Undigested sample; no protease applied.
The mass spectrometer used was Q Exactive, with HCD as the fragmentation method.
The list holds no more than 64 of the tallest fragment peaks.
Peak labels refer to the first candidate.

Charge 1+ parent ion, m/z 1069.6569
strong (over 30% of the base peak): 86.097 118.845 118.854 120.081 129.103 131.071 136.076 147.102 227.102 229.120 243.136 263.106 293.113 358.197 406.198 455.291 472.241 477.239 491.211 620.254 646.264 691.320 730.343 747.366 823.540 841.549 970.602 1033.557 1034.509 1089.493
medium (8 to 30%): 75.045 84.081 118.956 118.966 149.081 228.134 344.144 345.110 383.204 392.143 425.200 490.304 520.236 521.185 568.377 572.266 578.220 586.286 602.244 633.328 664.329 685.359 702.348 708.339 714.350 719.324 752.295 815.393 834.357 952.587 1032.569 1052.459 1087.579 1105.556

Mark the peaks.
86.10 is Imm-L/I | 229.12 is b_2 | 455.29 is b_4 | 568.38 is b_5 | 823.54 is b_7 | 841.55 is y_7 | 952.59 is b_8 | 970.60 is y_8

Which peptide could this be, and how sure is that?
{"VELIIVREV": 0.99}